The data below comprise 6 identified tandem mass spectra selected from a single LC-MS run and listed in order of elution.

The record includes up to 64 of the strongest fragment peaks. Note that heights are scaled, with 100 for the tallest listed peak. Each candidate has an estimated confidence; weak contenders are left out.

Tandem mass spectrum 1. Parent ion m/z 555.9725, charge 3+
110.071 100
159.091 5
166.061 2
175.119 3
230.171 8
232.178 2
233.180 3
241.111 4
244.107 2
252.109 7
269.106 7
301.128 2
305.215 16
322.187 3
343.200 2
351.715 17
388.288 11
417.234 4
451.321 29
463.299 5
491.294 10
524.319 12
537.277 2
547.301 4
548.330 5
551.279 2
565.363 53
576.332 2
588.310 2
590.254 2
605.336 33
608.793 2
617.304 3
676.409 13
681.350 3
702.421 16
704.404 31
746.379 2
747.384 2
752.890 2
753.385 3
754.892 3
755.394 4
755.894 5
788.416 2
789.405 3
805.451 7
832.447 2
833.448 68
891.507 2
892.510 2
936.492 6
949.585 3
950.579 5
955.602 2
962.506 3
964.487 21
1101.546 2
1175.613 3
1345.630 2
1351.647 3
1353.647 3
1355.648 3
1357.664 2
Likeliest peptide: [+304.2071]-WGGVEMHNK[+304.2071]
How sure: 99%
Close rivals: none close
Theoretical neutral mass: 1664.8954 Da | Intensity explained: 79% | Organism: Homo sapiens | Measured neutral mass: 1664.896 Da
Ion assignments:
110.071 100 Imm-H
159.091 5 Imm-W
166.061 2 ?
175.119 3 ?
230.171 8 ?
232.178 2 ?
233.180 3 ?
241.111 4 int(MH-CO)
244.107 2 ?
252.109 7 int(HN)
269.106 7 int(MH)
301.128 2 ?
305.215 16 cleaved tag
322.187 3 ?
343.200 2 y3-NH3²⁺
351.715 17 y3²⁺
388.288 11 ?
417.234 4 y4²⁺
451.321 29 y1
463.299 5 a1
491.294 10 b1
524.319 12 ?
537.277 2 ?
547.301 4 ?
548.330 5 ?
551.279 2 b7²⁺
565.363 53 y2
576.332 2 ?
588.310 2 y8²⁺
590.254 2 ?
605.336 33 b3
608.793 2 ?
617.304 3 ?
676.409 13 a4
681.350 3 ?
702.421 16 y3
704.404 31 b4
746.379 2 ?
747.384 2 ?
752.890 2 ?
753.385 3 ?
754.892 3 ?
755.394 4 ?
755.894 5 ?
788.416 2 ?
789.405 3 ?
805.451 7 a5
832.447 2 ?
833.448 68 b5
891.507 2 ?
892.510 2 ?
936.492 6 a6
949.585 3 ?
950.579 5 ?
955.602 2 ?
962.506 3 y5
964.487 21 b6
1101.546 2 b7
1175.613 3 y8
1345.630 2 ?
1351.647 3 ?
1353.647 3 ?
1355.648 3 ?
1357.664 2 ?

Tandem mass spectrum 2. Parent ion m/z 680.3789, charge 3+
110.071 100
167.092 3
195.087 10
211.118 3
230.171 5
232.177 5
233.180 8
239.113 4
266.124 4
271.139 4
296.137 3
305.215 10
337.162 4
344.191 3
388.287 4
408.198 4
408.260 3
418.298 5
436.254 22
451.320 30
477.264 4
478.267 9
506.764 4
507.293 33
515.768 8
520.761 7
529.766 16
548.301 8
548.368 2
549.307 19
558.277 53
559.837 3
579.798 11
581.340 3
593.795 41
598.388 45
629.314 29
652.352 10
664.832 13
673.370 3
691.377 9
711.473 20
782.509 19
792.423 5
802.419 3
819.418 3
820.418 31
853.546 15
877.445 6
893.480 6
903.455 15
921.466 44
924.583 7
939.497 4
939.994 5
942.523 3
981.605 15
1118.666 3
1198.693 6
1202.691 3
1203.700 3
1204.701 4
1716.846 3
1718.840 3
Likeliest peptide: [+304.2071]-MAPSETHGAAAIFK[+304.2071]
How sure: 99%
Close rivals: none close
Theoretical neutral mass: 2038.1167 Da | Intensity explained: 81% | Organism: Homo sapiens | Measured neutral mass: 2038.115 Da
Ion assignments:
110.071 100 Imm-H
167.092 3 int(HG-CO)
195.087 10 int(HG)
211.118 3 int(TH-CO)
230.171 5 ?
232.177 5 ?
233.180 8 ?
239.113 4 int(TH)
266.124 4 int(HGA)
271.139 4 int(GAAA)
296.137 3 int(THG)
305.215 10 cleaved tag
337.162 4 int(HGAA)
344.191 3 ?
388.287 4 ?
408.198 4 ?
408.260 3 a1
418.298 5 ?
436.254 22 b1
451.320 30 y1
477.264 4 ?
478.267 9 ?
506.764 4 ?
507.293 33 b2
515.768 8 ?
520.761 7 b7-H2O²⁺
529.766 16 b7²⁺
548.301 8 ?
548.368 2 ?
549.307 19 ?
558.277 53 b8²⁺
559.837 3 y8²⁺
579.798 11 ?
581.340 3 ?
593.795 41 b9²⁺
598.388 45 y2
629.314 29 b10²⁺
652.352 10 ?
664.832 13 b11²⁺
673.370 3 b4-H2O
691.377 9 b4
711.473 20 y3
782.509 19 y4
792.423 5 a5
802.419 3 ?
819.418 3 ?
820.418 31 b5
853.546 15 y5
877.445 6 ?
893.480 6 ?
903.455 15 b6-H2O
921.466 44 b6
924.583 7 y6
939.497 4 ?
939.994 5 ?
942.523 3 ?
981.605 15 y7
1118.666 3 y8
1198.693 6 ?
1202.691 3 y9-NH3
1203.700 3 y9-NH3+i
1204.701 4 y9-NH3+2i
1716.846 3 ?
1718.840 3 ?

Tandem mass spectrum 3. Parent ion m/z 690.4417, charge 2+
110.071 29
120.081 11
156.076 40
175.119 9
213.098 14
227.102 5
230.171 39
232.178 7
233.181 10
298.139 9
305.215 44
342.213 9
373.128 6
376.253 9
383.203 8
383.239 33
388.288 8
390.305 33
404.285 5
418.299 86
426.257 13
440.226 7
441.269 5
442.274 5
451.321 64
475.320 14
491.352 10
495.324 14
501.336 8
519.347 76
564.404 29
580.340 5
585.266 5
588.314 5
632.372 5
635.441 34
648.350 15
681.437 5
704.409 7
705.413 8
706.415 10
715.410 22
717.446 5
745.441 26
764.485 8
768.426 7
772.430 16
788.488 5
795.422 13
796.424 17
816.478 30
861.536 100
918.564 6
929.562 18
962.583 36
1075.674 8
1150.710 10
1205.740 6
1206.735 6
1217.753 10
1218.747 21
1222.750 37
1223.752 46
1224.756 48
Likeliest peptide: [+304.2071]-LTPEALK[+304.2071]
How sure: 99%
Close rivals: none close
Theoretical neutral mass: 1378.8681 Da | Intensity explained: 50% | Organism: Homo sapiens | Measured neutral mass: 1378.869 Da
Ion assignments:
110.071 29 ?
120.081 11 ?
156.076 40 ?
175.119 9 ?
213.098 14 ?
227.102 5 int(PE)
230.171 39 ?
232.178 7 ?
233.181 10 ?
298.139 9 int(PEA)
305.215 44 cleaved tag
342.213 9 ?
373.128 6 ?
376.253 9 ?
383.203 8 ?
383.239 33 ?
388.288 8 ?
390.305 33 a1
404.285 5 ?
418.299 86 b1
426.257 13 ?
440.226 7 ?
441.269 5 ?
442.274 5 ?
451.321 64 y1
475.320 14 ?
491.352 10 a2
495.324 14 ?
501.336 8 b2-H2O
519.347 76 b2
564.404 29 y2
580.340 5 ?
585.266 5 ?
588.314 5 ?
632.372 5 ?
635.441 34 y3
648.350 15 ?
681.437 5 p-H2O²⁺
704.409 7 ?
705.413 8 ?
706.415 10 ?
715.410 22 ?
717.446 5 a4
745.441 26 b4
764.485 8 y4
768.426 7 ?
772.430 16 ?
788.488 5 a5
795.422 13 ?
796.424 17 ?
816.478 30 b5
861.536 100 y5
918.564 6 ?
929.562 18 b6
962.583 36 y6
1075.674 8 ?
1150.710 10 ?
1205.740 6 ?
1206.735 6 ?
1217.753 10 ?
1218.747 21 ?
1222.750 37 ?
1223.752 46 ?
1224.756 48 ?

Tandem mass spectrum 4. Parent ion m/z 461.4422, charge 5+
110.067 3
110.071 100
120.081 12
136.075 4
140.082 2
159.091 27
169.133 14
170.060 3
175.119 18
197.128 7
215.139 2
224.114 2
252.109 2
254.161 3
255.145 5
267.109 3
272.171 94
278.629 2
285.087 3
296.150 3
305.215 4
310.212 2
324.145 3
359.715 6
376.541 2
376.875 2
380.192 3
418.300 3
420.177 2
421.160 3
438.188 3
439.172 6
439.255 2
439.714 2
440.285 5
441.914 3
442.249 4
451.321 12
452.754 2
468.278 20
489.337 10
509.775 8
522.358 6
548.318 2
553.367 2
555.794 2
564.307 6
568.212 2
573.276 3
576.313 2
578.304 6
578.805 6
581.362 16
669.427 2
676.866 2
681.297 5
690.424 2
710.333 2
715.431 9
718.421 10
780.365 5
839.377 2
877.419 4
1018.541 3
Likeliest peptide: [+304.2071]-YIHWNHPVLEHWDPR
How sure: 99%
Close rivals: none close
Theoretical neutral mass: 2302.1720 Da | Intensity explained: 78% | Organism: Homo sapiens | Measured neutral mass: 2302.175 Da
Ion assignments:
110.067 3 ?
110.071 100 Imm-H
120.081 12 ?
136.075 4 Imm-Y
140.082 2 ?
159.091 27 Imm-W
169.133 14 int(PV-CO)
170.060 3 ?
175.119 18 y1
197.128 7 int(PV)
215.139 2 ?
224.114 2 int(NH-CO)
252.109 2 int(NH)
254.161 3 y2-H2O
255.145 5 y2-NH3
267.109 3 int(EH)
272.171 94 y2
278.629 2 y4-NH3²⁺
285.087 3 ?
296.150 3 int(HW-CO)
305.215 4 cleaved tag
310.212 2 int(PVL)
324.145 3 int(HW)
359.715 6 b3²⁺
376.541 2 ?
376.875 2 ?
380.192 3 int(LEH)
418.300 3 ?
420.177 2 ?
421.160 3 ?
438.188 3 int(HWN)
439.172 6 int(HWD)
439.255 2 int(PVLE)
439.714 2 ?
440.285 5 a1
441.914 3 ?
442.249 4 ?
451.321 12 ?
452.754 2 b4²⁺
468.278 20 b1
489.337 10 ?
509.775 8 b5²⁺
522.358 6 ?
548.318 2 ?
553.367 2 a2
555.794 2 ?
564.307 6 ?
568.212 2 int(EHWD)
573.276 3 y4
576.313 2 int(PVLEH)
578.304 6 b6²⁺
578.805 6 b6²⁺+i
581.362 16 b2
669.427 2 ?
676.866 2 ?
681.297 5 ?
690.424 2 a3
710.333 2 y5
715.431 9 ?
718.421 10 b3
780.365 5 ?
839.377 2 y6
877.419 4 ?
1018.541 3 b5

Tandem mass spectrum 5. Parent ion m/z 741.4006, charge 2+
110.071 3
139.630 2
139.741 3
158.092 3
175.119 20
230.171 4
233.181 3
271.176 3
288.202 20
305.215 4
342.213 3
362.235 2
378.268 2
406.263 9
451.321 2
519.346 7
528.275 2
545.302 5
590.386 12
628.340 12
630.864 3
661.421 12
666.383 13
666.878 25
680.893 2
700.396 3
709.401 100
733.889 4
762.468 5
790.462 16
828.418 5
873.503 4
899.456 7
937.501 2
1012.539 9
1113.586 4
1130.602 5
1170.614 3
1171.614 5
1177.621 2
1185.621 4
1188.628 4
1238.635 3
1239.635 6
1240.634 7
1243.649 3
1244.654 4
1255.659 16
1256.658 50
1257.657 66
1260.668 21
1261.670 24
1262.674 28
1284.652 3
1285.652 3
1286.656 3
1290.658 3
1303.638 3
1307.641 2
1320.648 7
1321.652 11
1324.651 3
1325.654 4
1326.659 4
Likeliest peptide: [+304.2071]-TLAAEM[+15.9949]QELR
How sure: 99%
Close rivals: none close
Theoretical neutral mass: 1480.7880 Da | Intensity explained: 42% | Organism: Homo sapiens | Measured neutral mass: 1480.787 Da
Ion assignments:
110.071 3 ?
139.630 2 ?
139.741 3 ?
158.092 3 y1-NH3
175.119 20 y1
230.171 4 ?
233.181 3 ?
271.176 3 y2-NH3
288.202 20 y2
305.215 4 cleaved tag
342.213 3 ?
362.235 2 ?
378.268 2 a1
406.263 9 b1
451.321 2 ?
519.346 7 b2
528.275 2 y4-NH3
545.302 5 y4
590.386 12 b3
628.340 12 y5-CH4SO
630.864 3 ?
661.421 12 b4
666.383 13 ?
666.878 25 ?
680.893 2 ?
700.396 3 ?
709.401 100 p-CH4SO²⁺
733.889 4 ?
762.468 5 a5
790.462 16 b5
828.418 5 y7-CH4SO
873.503 4 b6-CH4SO
899.456 7 y8-CH4SO
937.501 2 b6
1012.539 9 y9-CH4SO
1113.586 4 ?
1130.602 5 b8-CH4SO
1170.614 3 ?
1171.614 5 ?
1177.621 2 ?
1185.621 4 ?
1188.628 4 ?
1238.635 3 ?
1239.635 6 ?
1240.634 7 ?
1243.649 3 ?
1244.654 4 ?
1255.659 16 ?
1256.658 50 ?
1257.657 66 ?
1260.668 21 ?
1261.670 24 ?
1262.674 28 ?
1284.652 3 ?
1285.652 3 ?
1286.656 3 ?
1290.658 3 b9-NH3
1303.638 3 ?
1307.641 2 ?
1320.648 7 ?
1321.652 11 ?
1324.651 3 ?
1325.654 4 ?
1326.659 4 ?

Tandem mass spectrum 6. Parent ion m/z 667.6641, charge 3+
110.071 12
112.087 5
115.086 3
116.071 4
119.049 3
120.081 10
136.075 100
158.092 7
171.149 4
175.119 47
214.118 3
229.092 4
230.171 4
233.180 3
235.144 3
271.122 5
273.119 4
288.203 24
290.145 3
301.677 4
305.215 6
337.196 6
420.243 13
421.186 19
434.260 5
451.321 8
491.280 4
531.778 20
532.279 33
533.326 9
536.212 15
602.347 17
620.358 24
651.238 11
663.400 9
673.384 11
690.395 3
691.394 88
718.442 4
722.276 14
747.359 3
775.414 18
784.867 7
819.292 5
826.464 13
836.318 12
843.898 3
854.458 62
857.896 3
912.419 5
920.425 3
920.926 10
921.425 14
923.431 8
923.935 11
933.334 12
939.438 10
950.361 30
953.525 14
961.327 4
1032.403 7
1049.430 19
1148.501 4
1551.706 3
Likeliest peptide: [+304.2071]-EGFGEDMRPFNELR
How sure: 90%
Close rivals: none close
Theoretical neutral mass: 1999.9747 Da | Intensity explained: 20% | Organism: Homo sapiens | Measured neutral mass: 1999.970 Da
Ion assignments:
110.071 12 ?
112.087 5 Imm-R-NH3
115.086 3 ?
116.071 4 ?
119.049 3 ?
120.081 10 Imm-F
136.075 100 ?
158.092 7 y1-NH3
171.149 4 ?
175.119 47 y1
214.118 3 ?
229.092 4 ?
230.171 4 ?
233.180 3 ?
235.144 3 ?
271.122 5 ?
273.119 4 ?
288.203 24 y2
290.145 3 ?
301.677 4 ?
305.215 6 cleaved tag
337.196 6 ?
420.243 13 ?
421.186 19 ?
434.260 5 b1
451.321 8 ?
491.280 4 b2
531.778 20 y8²⁺
532.279 33 ?
533.326 9 ?
536.212 15 ?
602.347 17 ?
620.358 24 ?
651.238 11 ?
663.400 9 ?
673.384 11 ?
690.395 3 ?
691.394 88 ?
718.442 4 ?
722.276 14 ?
747.359 3 ?
775.414 18 y6
784.867 7 ?
819.292 5 ?
826.464 13 ?
836.318 12 ?
843.898 3 ?
854.458 62 ?
857.896 3 ?
912.419 5 ?
920.425 3 ?
920.926 10 ?
921.425 14 b6-H2O
923.431 8 ?
923.935 11 ?
933.334 12 ?
939.438 10 b6
950.361 30 ?
953.525 14 ?
961.327 4 ?
1032.403 7 ?
1049.430 19 ?
1148.501 4 ?
1551.706 3 ?

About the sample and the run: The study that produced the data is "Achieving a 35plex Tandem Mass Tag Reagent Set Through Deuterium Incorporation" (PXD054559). Organism of origin: Homo sapiens. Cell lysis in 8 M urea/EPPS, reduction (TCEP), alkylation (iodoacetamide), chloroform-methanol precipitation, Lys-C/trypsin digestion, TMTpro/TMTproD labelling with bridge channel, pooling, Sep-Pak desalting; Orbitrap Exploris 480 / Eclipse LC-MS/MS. Sample conditions: material: cells. The protein sample was treated with trypsin for digestion. Fragmentation: HCD.